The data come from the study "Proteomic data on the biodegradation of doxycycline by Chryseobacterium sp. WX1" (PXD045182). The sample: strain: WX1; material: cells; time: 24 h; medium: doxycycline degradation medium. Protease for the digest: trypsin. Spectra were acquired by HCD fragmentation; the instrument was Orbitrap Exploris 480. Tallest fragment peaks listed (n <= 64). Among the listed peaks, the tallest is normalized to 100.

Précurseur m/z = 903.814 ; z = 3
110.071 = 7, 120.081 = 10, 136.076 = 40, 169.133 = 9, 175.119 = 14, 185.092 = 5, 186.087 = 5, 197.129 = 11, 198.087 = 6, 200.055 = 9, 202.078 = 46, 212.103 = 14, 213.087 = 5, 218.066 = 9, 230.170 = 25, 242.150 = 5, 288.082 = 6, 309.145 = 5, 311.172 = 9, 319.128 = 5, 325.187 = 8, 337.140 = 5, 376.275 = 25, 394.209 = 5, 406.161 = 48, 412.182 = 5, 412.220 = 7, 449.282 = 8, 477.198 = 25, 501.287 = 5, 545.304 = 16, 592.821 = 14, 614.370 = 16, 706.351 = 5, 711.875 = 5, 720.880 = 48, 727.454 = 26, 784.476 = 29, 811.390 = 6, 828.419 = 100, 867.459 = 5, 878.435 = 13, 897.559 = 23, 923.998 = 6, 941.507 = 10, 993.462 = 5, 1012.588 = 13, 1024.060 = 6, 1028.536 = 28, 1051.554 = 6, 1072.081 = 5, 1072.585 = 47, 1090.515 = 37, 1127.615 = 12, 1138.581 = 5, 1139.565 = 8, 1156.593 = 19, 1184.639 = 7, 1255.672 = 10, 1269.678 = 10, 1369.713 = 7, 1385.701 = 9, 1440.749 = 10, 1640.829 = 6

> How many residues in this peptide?
24 amino acid residues.

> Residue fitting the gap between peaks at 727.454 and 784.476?
Delta = 57.022; match: glycine (G) (residue mass 57.021).

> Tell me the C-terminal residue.
It is arginine (R).

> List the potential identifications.
  [TMT6plex]-PSSLLGIDDGANALQSIPADQIER - near certain

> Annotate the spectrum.
828.419 -> y7; 784.476 -> b6; 1028.536 -> y9; 727.454 -> b5; 230.170 -> whole tag; 897.559 -> b7; 1156.593 -> y10; 545.304 -> y4; 614.370 -> b4; 175.119 -> y1; 1012.588 -> b8; 1127.615 -> b9; 1269.678 -> y11; 941.507 -> y8; 1440.749 -> b13; 1255.672 -> b11; 1139.565 -> y10-NH3; 1369.713 -> b12; 1184.639 -> b10; 288.082 -> DDG internal; 811.390 -> y7-NH3; 412.182 -> PADQ internal; 1138.581 -> y10-H2O; 501.287 -> b3

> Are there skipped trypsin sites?
Zero.

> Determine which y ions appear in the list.
y1, y4, y7, y8, y9, y10 and y11.

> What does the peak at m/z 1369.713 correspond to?
That peak, m/z 1369.713, is b12: the first 12 residues (PSSLLGIDDGAN), charge 1+.